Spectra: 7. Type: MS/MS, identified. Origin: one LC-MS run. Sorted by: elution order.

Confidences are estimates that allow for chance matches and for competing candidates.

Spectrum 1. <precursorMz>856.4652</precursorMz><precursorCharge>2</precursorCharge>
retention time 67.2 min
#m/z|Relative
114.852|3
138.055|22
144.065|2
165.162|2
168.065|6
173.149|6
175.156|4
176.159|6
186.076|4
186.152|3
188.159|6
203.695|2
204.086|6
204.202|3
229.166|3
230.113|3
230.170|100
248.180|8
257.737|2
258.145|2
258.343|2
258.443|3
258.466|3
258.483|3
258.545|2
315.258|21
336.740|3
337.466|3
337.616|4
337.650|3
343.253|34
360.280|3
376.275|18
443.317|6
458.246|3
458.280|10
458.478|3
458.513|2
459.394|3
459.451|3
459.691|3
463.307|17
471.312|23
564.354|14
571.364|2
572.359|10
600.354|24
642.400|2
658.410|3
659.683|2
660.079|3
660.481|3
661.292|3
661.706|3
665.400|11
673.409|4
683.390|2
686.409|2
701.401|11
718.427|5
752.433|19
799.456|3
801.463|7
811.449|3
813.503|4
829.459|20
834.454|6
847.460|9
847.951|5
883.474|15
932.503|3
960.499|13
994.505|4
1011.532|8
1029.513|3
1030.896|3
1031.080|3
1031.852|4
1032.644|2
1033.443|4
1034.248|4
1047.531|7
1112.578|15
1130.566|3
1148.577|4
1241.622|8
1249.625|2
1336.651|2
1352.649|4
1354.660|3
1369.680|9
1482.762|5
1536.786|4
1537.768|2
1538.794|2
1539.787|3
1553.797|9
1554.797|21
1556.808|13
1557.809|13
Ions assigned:
376.275  y_1
463.307  y_2
564.354  y_3
665.400  y_4
752.433  y_5
883.474  y_6
1011.532  y_7
1112.578  y_8
1241.622  y_9
1369.680  y_10
343.253  b_1
471.312  b_2
600.354  b_3
701.401  b_4
829.459  b_5
960.499  b_6
1047.531  b_7
1148.577  b_8
1249.625  b_9
1336.651  b_10
994.505  y_7-NH3
1352.649  y_10-NH3
683.390  b_4-H2O
811.449  b_5-H2O
1029.513  b_7-H2O
1130.566  b_8-H2O
315.258  a_1
443.317  a_2
572.359  a_3
673.409  a_4
801.463  a_5
932.503  a_6
847.460  parent-H2O 2+
847.951  parent-NH3 2+
230.113  internal-TQ
230.170  intact tag
Putative peptide: (tmt)-LQETQMSTTSK(tmt) (0.99)
Calculated mass: 1710.9228 Da
Protein: Homeobox protein cut-like 1 (Cux1, P53564)
Protein positions: 179-189

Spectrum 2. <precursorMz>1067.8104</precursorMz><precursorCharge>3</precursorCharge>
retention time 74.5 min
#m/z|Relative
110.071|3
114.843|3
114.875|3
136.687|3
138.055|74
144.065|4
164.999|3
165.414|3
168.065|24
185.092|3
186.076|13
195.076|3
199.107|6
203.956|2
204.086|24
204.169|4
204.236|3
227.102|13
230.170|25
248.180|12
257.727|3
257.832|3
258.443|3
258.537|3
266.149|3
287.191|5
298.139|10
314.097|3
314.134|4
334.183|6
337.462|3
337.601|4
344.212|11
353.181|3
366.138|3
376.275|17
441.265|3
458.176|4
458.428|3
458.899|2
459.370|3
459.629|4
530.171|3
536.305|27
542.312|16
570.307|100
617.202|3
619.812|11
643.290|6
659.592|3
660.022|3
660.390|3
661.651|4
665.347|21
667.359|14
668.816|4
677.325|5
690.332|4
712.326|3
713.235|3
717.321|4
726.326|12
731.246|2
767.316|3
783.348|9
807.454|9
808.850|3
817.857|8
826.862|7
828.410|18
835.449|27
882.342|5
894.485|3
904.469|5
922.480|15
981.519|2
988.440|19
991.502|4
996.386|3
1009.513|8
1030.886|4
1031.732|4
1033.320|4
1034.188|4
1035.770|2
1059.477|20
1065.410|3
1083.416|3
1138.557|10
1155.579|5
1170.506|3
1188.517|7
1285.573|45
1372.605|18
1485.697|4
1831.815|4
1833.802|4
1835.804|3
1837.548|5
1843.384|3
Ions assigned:
376.275  y_1
536.305  y_2
665.347  y_3
828.410  y_4
988.440  y_5
1059.477  y_6
1188.517  y_7
643.290  y_8 2+
1372.605  y_9
1485.697  y_10
287.191  b_1
344.212  b_2
441.265  b_3
570.307  b_4
667.359  b_5
835.449  b_7
922.480  b_8
1009.513  b_9
1138.557  b_10
1170.506  y_7-H2O
904.469  b_8-H2O
991.502  b_9-H2O
542.312  a_4
807.454  a_7
894.485  a_8
981.519  a_9
185.092  internal-SP
199.107  internal-PE-CO
227.102  internal-PE
266.149  internal-PPA
298.139  internal-PEA
314.134  internal-SPE
353.181  internal-PPAS
230.170  intact tag
Putative peptide: (tmt)-GGPEPPASSEM(ox)DDNSLSPEAC(cam)YEC(cam)K(tmt) (0.90)
Calculated mass: 3200.3990 Da
Protein: Fibrillin-1 (Fbn1, Q61554)
Protein positions: 2697-2721

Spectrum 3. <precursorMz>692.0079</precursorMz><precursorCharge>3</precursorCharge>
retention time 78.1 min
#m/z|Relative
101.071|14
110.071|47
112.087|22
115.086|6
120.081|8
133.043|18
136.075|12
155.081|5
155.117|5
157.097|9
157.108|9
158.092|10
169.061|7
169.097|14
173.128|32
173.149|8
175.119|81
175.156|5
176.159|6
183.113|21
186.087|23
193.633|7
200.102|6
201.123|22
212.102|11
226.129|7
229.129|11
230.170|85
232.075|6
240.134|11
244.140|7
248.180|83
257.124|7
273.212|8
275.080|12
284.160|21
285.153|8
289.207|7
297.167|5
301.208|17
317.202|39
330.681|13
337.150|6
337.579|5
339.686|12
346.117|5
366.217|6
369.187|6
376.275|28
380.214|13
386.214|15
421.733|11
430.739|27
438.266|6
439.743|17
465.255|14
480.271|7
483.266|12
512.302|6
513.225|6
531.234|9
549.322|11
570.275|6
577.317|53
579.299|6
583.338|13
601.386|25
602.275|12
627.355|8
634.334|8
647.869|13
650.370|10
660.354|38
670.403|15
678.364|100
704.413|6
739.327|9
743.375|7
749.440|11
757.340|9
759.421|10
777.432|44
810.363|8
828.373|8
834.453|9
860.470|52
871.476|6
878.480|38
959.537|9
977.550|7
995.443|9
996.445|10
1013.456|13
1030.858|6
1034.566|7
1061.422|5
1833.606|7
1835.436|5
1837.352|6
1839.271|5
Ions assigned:
175.119  y_1
386.214  y_3
627.355  y_5
871.476  y_7
810.363  y_14 2+
301.208  b_1
512.302  b_4
583.338  b_5
743.375  b_6
157.108  y_1-H2O
158.092  y_1-NH3
369.187  y_3-NH3
273.212  a_1
101.071  Imm-Q
112.087  Imm-R-NH3
133.043  Imm-C(cam)
230.170  intact tag
Putative peptide: (tmt)-APGGAC(cam)M(ox)QNAMLLQPNR (0.90)
Calculated mass: 2073.0121 Da
Protein: ADP-ribosylhydrolase ARH1 (Adprh, P54923)
Protein positions: 103-119

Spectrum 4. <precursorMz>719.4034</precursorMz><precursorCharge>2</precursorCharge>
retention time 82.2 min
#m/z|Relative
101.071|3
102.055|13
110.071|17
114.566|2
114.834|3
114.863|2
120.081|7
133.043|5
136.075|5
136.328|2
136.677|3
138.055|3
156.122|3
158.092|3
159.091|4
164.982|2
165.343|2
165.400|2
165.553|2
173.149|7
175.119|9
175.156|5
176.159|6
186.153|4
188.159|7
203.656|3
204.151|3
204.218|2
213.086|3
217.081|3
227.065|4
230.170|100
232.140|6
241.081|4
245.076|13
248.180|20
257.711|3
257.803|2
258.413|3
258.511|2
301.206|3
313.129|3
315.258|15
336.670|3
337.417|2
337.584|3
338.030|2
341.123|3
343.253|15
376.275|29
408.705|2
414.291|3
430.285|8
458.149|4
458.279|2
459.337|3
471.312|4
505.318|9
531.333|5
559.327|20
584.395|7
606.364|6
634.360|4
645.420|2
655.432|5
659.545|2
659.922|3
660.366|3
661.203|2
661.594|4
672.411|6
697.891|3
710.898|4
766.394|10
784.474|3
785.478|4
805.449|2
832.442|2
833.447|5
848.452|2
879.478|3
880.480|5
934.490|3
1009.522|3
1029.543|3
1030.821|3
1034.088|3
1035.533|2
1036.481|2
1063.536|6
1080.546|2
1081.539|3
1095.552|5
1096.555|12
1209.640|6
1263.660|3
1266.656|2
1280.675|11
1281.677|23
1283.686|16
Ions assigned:
376.275  y_1
505.318  y_2
606.364  y_3
766.394  y_4
879.478  y_5
1095.552  y_7
343.253  b_1
430.285  b_2
559.327  b_3
672.411  b_4
832.442  b_5
315.258  a_1
531.333  a_3
102.055  Imm-E
133.043  Imm-C(cam)
230.170  intact tag
Putative peptide: (tmt)-LSEIC(cam)TEK(tmt) (0.99)
Calculated mass: 1436.7951 Da
Protein: E3 ubiquitin-protein ligase listerin (Ltn1, Q6A009)
Protein positions: 494-501

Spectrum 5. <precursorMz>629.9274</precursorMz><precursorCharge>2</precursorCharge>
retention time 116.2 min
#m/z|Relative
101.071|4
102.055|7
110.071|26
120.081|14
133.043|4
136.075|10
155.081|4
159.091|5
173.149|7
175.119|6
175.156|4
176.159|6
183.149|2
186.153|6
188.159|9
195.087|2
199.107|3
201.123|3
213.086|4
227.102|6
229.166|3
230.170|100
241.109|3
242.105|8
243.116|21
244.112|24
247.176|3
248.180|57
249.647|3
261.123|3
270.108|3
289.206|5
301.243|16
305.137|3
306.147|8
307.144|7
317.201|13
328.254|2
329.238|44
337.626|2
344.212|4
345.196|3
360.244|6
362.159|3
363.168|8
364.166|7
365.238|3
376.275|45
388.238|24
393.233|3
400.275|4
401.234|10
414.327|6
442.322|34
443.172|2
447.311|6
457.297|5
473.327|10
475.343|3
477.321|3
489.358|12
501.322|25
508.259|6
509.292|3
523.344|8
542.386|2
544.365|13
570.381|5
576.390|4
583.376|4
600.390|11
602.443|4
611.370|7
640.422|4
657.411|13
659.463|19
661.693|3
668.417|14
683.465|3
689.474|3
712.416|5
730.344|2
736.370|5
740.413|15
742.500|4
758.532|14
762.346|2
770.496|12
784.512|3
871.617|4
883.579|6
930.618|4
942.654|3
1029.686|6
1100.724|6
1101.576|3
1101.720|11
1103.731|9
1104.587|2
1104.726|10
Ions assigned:
376.275  y_1
489.358  y_2
602.443  y_3
659.463  y_4
758.532  y_5
871.617  y_6
942.654  y_7
317.201  b_1
388.238  b_2
501.322  b_3
600.390  b_4
657.411  b_5
770.496  b_6
883.579  b_7
289.206  a_1
360.244  a_2
473.327  a_3
742.500  a_6
230.170  intact tag
Putative peptide: (tmt)-SAIVGLIK(tmt) (0.99)
Calculated mass: 1257.8426 Da
Protein: Ubiquitin-conjugating enzyme E2 variant 3 (Uevld, Q3U1V6)
Protein positions: 122-129

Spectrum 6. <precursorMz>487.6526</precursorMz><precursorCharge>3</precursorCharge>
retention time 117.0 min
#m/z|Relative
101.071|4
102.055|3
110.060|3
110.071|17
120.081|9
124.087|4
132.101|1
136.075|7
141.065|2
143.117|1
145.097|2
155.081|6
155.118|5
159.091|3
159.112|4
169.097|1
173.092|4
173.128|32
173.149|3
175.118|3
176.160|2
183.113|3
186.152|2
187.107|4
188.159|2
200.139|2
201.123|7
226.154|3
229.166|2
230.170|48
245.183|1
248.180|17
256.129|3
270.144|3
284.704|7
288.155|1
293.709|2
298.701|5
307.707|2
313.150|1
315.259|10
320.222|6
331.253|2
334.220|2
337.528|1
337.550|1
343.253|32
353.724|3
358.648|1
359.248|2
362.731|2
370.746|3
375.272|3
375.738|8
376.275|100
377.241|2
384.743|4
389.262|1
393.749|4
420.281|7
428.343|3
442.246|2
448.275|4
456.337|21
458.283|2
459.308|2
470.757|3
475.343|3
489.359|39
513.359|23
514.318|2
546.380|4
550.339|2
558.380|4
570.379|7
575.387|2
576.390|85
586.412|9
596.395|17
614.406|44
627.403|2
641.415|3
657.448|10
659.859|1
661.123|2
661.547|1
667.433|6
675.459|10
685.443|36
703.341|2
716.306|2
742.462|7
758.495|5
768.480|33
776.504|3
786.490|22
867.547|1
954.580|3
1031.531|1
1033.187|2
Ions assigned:
376.275  y_1
489.359  y_2
245.183  y_2 2+
576.390  y_3
675.459  y_4
776.504  y_5
343.253  b_1
456.337  b_2
513.359  b_3
614.406  b_4
685.443  b_5
786.490  b_6
359.248  y_1-NH3
558.380  y_3-H2O
657.448  y_4-H2O
758.495  y_5-H2O
596.395  b_4-H2O
667.433  b_5-H2O
768.480  b_6-H2O
867.547  b_7-H2O
954.580  b_8-H2O
315.259  a_1
428.343  a_2
586.412  a_4
145.097  internal-TA-CO
155.081  internal-TA-H2O
159.112  internal-VS-CO
169.097  internal-VS-H2O
173.092  internal-TA
173.128  internal-TV-CO
183.113  internal-TV-H2O
187.107  internal-VS
201.123  internal-TV
270.144  internal-TVS-H2O
288.155  internal-TVS
230.170  intact tag
Putative peptide: (tmt)-LIGTATVSLK(tmt) (0.99)
Calculated mass: 1459.9380 Da
Protein: Myoferlin (Myof, Q69ZN7)
Protein positions: 80-89

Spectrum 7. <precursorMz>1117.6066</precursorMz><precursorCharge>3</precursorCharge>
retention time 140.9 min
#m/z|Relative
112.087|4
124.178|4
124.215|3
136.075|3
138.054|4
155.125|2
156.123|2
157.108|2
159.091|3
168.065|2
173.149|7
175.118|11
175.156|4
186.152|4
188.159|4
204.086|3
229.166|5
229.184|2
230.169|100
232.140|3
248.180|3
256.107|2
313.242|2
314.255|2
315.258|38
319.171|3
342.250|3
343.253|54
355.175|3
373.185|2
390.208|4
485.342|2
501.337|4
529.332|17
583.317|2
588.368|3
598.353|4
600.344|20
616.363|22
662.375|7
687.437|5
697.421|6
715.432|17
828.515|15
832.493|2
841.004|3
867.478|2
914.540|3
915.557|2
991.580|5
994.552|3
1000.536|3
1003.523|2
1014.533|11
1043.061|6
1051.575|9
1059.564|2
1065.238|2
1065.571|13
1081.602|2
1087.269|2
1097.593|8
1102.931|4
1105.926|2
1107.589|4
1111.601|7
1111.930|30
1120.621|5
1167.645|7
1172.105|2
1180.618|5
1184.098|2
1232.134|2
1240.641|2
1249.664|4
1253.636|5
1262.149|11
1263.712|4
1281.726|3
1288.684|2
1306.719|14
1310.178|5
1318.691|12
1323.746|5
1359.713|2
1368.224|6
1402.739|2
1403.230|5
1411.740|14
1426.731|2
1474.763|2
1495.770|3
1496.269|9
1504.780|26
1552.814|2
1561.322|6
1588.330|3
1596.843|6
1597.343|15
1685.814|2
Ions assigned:
175.118  y_1
232.140  y_2
319.171  y_3
390.208  y_4
600.344  y_6
1323.746  y_12
662.375  y_12 2+
841.004  y_13 2+
914.540  y_14 2+
994.552  y_15 2+
1051.575  y_16 2+
1180.618  y_18 2+
1262.149  y_19 2+
1318.691  y_20 2+
1368.224  y_21 2+
1411.740  y_22 2+
1504.780  y_23 2+
1003.523  y_23 3+
343.253  b_1
529.332  b_2
616.363  b_3
715.432  b_4
828.515  b_5
991.580  b_6
1120.621  b_7
1249.664  b_8
1014.533  b_12 2+
157.108  y_1-H2O
373.185  y_4-NH3
583.317  y_6-NH3
867.478  y_8-NH3
1081.602  y_10-NH3
1306.719  y_12-NH3
832.493  y_13-NH3 2+
1043.061  y_16-NH3 2+
1107.589  y_17-NH3 2+
1172.105  y_18-NH3 2+
1253.636  y_19-NH3 2+
1310.178  y_20-NH3 2+
1359.713  y_21-NH3 2+
1402.739  y_22-H2O 2+
1403.230  y_22-NH3 2+
1495.770  y_23-H2O 2+
1496.269  y_23-NH3 2+
598.353  b_3-H2O
697.421  b_4-H2O
315.258  a_1
501.337  a_2
588.368  a_3
687.437  a_4
1111.601  parent-H2O 3+
1111.930  parent-NH3 3+
112.087  Imm-R-NH3
136.075  Imm-Y
159.091  Imm-W
230.169  intact tag
Putative peptide: (tmt)-IWSVIYEENC(cam)FK(tmt)PQTIQRPLASGR (0.99)
Calculated mass: 3349.8011 Da
Protein: ERO1-like protein alpha (Ero1a, Q8R180)
Protein positions: 198-221

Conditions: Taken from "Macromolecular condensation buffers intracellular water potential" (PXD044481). The biological material was derived from Mus musculus. Recorded for this sample: material: primary lung fibroblasts; tmt channels: control, hypoosmotic, hyperosmotic, low temperature, high temperature (duplicates) mixed in one run. enzyme=trypsin. The peptide ions were fragmented by HCD; the mass spectrometer was Q Exactive.